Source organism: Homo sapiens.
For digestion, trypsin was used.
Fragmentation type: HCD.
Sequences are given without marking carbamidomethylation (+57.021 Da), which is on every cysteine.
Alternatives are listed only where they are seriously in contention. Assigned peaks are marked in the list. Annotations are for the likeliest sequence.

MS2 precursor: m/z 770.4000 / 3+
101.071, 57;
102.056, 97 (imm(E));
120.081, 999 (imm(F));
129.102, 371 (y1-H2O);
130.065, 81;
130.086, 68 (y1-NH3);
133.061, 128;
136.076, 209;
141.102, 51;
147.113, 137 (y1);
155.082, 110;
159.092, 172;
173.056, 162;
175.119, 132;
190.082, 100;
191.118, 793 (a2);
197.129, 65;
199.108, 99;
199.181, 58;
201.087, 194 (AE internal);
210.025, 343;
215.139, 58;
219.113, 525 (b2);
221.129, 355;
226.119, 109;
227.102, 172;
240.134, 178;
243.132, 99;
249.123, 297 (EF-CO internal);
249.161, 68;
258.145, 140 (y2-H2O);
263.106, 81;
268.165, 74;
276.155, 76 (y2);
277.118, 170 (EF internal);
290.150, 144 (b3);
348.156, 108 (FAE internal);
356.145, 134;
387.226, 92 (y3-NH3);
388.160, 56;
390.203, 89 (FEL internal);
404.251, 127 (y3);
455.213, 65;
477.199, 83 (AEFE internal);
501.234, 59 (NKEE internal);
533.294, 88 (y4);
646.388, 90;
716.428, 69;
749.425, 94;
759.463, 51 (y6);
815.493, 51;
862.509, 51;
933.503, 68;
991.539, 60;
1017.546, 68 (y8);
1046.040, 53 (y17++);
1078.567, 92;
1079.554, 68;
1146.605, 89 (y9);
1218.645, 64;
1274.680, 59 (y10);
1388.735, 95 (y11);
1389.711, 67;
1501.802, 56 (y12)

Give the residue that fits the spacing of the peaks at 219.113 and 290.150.
The residue matching the gap of 71.037 is alanine (A), residue mass 71.037.

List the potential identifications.
- AFAEFELINKEEELLEKEK, secure

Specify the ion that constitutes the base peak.
m/z 120.081 corresponds to imm(F), i.e. the immonium ion of phenylalanine.

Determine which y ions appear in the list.
y1, y2, y3, y4, y6, y8, y9, y10, y11, y12 and y17.

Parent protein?
Dynein axonemal heavy chain 3 (DNAH3, Q8TD57), residues 835 to 853.